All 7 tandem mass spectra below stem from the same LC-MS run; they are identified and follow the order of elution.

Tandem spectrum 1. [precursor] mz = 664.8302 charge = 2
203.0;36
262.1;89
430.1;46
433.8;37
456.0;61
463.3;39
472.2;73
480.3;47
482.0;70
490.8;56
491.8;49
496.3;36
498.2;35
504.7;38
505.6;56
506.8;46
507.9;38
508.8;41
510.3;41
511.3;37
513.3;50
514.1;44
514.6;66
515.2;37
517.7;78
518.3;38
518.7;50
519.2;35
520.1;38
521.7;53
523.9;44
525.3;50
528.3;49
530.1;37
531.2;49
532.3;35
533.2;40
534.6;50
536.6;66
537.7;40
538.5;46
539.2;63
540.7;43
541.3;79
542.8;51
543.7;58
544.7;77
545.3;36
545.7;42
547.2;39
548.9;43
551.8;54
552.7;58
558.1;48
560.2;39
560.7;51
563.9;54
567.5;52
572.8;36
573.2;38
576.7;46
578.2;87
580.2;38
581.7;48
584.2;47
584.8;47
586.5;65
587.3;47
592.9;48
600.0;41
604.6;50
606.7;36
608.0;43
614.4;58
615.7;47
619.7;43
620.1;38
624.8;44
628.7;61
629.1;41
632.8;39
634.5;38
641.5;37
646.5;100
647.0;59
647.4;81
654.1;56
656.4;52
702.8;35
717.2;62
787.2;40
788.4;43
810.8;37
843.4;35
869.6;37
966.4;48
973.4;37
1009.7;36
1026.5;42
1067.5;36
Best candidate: NM(+15.99)TAEFKKTDK - 0.90
Interpreted peaks: 262.1 [y2 or b2], 966.4 [y8 or b8], 1067.5 [y9 or b9]

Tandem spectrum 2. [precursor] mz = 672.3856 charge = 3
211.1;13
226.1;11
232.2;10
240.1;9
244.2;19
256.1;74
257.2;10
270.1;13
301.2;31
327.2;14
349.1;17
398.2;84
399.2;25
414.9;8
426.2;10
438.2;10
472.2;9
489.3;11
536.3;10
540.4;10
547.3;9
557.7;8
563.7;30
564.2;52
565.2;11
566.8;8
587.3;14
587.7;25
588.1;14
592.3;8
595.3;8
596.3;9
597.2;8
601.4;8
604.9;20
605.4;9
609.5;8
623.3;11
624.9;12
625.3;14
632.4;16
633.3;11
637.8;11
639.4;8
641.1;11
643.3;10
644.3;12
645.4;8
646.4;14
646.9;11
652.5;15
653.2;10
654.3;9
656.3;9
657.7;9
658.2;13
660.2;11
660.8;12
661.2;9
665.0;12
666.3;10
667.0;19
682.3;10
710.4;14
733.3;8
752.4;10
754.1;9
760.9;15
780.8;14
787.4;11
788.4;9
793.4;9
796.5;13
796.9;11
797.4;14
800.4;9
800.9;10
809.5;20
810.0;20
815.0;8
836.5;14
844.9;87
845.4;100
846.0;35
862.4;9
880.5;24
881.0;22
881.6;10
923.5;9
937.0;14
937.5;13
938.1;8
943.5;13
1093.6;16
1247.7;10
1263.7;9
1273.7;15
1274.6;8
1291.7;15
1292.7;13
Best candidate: AALAPAKESPRKGAAPTPPGK - 0.99
Interpreted peaks: 256.1 [b3], 301.2 [y3], 327.2 [b4], 398.2 [y4], 399.2 [y4 13C], 596.3 [y6], 605.4 [b7-H2O], 623.3 [b7], 632.4 [y13^2+], 639.4 [b13^2+], 710.4 [b15^2+], 752.4 [b8], 760.9 [y15^2+], 796.5 [y16^2+], 809.5 [b17^2+], 845.4 [y17^2+], 880.5 [y18^2+], 923.5 [y10], 937.0 [y19^2+], 1263.7 [y13]

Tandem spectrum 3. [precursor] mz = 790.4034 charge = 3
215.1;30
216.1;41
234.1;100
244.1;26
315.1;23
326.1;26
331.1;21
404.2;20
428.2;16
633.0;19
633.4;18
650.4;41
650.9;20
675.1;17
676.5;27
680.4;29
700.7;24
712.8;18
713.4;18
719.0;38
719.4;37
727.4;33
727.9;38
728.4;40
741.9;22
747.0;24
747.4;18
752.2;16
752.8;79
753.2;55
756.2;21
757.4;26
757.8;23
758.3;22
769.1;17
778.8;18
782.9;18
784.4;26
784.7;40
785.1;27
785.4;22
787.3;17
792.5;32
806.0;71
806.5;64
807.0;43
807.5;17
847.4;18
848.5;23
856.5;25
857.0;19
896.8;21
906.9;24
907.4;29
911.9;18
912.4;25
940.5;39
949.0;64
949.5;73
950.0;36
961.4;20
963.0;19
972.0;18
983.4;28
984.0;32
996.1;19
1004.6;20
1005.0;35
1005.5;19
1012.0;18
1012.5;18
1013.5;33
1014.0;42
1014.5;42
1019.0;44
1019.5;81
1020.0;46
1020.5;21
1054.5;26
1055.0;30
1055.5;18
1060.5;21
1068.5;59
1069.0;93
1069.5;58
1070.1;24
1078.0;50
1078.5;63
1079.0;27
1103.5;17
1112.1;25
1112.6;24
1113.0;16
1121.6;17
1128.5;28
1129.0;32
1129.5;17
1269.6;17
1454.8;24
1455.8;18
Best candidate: LTEEGQEKGKEQERPPEAVSK - 0.99
Interpreted peaks: 215.1 [b2], 234.1 [y2], 326.1 [b3-H2O], 404.2 [y4], 719.0 [y19^3+ or y13-H2O^2+], 727.4 [y7], 728.4 [y13^2+], 741.9 [b20^3+], 752.8 [y20^3+], 784.7 [prec-H2O^3+], 787.3 [b7], 856.5 [y15^2+], 949.5 [y17^2+], 984.0 [b17^2+], 1012.5 [y9], 1014.0 [y18^2+], 1019.0 [b18^2+], 1068.5 [b19^2+], 1078.5 [y19^2+], 1112.1 [b20^2+], 1129.0 [y20^2+], 1269.6 [y11], 1454.8 [y13], 1455.8 [y13 13C]

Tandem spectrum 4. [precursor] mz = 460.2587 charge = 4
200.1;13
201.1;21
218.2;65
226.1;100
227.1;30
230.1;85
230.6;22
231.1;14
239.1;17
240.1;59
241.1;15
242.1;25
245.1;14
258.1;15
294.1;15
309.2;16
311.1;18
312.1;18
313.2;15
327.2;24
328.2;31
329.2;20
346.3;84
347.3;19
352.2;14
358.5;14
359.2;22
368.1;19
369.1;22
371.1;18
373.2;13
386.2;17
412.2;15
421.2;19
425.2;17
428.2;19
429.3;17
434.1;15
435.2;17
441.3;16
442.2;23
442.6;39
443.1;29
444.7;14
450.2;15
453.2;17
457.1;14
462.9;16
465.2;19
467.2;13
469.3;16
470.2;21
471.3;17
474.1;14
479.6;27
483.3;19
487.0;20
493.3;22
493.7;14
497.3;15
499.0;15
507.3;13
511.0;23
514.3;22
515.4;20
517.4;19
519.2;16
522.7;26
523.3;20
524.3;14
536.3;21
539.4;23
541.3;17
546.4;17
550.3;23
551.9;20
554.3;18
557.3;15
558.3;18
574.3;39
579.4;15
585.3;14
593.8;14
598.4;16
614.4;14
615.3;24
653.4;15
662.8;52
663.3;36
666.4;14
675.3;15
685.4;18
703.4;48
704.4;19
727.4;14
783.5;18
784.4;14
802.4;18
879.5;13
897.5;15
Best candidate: AIVTEPKTEKPERPSR - 0.90
Interpreted peaks: 359.2 [y3], 442.6 [y11^3+], 514.3 [b5], 550.3 [y9^2+], 614.4 [y10^2+], 663.3 [y11^2+], 727.4 [y12^2+]

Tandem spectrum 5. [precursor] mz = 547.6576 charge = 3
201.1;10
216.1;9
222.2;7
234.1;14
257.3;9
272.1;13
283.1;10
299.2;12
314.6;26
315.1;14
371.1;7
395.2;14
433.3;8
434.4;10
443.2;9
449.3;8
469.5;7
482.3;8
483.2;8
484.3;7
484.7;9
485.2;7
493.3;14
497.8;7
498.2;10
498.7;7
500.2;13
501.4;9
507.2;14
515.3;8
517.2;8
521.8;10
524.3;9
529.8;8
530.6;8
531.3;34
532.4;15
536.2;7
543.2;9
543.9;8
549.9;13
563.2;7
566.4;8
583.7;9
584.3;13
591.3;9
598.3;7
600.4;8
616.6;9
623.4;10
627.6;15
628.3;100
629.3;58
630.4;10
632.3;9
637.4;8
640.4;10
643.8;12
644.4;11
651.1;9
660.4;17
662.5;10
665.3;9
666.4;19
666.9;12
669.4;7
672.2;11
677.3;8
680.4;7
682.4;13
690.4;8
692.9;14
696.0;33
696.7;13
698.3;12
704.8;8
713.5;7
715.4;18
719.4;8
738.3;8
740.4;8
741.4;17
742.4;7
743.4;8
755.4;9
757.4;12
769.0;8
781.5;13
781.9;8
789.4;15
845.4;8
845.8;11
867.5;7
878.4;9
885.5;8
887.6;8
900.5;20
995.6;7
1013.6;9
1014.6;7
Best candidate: KKLETDGKLPPTVSK - 0.99
Interpreted peaks: 216.1 [y2-H2O], 234.1 [y2], 257.3 [b2], 507.2 [b9^2+], 521.8 [y10^2+], 531.3 [y5], 532.4 [y5 13C], 600.4 [b5], 628.3 [y6], 692.9 [y13^2+], 698.3 [b6-NH3], 715.4 [b6], 741.4 [y7], 742.4 [y7 13C], 900.5 [b8], 995.6 [b9-H2O], 1013.6 [b9], 1014.6 [b9 13C]

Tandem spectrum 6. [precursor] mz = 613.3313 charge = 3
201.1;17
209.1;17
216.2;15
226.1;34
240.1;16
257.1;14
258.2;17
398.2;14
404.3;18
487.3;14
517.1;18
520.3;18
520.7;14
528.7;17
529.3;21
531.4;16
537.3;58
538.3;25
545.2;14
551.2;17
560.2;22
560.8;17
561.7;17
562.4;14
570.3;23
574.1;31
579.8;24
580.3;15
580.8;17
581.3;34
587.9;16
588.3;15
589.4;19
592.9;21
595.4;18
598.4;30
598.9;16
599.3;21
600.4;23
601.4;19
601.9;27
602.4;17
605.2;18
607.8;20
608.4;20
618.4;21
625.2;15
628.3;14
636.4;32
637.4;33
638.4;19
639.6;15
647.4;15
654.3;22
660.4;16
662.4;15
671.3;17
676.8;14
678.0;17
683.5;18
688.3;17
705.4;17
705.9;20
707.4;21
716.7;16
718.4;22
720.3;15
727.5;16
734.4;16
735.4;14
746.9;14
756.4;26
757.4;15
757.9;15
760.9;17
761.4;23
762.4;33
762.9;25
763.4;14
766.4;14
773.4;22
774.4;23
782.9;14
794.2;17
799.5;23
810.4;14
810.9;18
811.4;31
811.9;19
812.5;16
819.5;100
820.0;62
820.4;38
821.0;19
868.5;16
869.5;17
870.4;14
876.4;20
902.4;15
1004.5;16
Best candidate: TVNSLRKHEHVGSFAR - 0.99
Interpreted peaks: 201.1 [b2], 520.3 [y9^2+ or y5-NH3], 537.3 [y5], 538.3 [y5 13C], 601.9 [b10^2+], 636.4 [y6], 662.4 [y11^2+], 762.4 [y13^2+], 773.4 [y7], 799.5 [b7], 819.5 [y14^2+], 902.4 [y8]

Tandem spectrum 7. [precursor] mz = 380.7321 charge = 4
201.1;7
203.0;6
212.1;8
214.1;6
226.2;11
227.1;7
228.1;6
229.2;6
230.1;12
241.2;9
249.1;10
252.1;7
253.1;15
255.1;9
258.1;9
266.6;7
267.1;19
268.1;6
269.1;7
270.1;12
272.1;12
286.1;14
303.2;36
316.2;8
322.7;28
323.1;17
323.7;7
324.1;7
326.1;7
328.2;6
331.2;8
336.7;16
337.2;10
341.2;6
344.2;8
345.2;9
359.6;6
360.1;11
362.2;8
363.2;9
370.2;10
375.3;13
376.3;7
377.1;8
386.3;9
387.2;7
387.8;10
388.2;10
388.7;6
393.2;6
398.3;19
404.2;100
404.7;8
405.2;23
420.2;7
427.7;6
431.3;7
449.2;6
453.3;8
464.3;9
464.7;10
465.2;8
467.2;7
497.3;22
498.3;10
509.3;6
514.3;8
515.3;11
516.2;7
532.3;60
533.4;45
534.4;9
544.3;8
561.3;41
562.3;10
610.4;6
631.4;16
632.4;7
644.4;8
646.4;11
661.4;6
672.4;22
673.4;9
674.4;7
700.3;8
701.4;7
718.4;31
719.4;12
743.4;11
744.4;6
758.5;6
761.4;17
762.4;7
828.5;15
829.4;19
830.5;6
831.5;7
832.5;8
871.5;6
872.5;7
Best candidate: KLRQYISVKTQR - 0.99
Interpreted peaks: 214.1 [a2], 286.1 [y2-NH3], 303.2 [y2], 345.2 [b5^2+], 386.3 [y3-H2O], 398.3 [b3], 404.2 [y3], 509.3 [b4-NH3], 514.3 [y4-H2O], 515.3 [y4-NH3], 532.3 [y4], 631.4 [y5], 632.4 [y5 13C], 672.4 [b5-NH3], 718.4 [y6], 719.4 [y6 13C], 831.5 [y7], 871.5 [b7-H2O]

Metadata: The sample comes from Homo sapiens. Sample details: strain: HEK293A; material: cells; genotype: co-transfected NTD-RRP1B and CTD-PP1g split TurboID; treatment: biotin labeling; time: 4 h biotin labeling; extract: streptavidin affinity purification, on-bead digestion. Protease: trypsin. These are HCD spectra acquired on LTQ Orbitrap. Expect fragment mass errors of up to 0.5 m/z.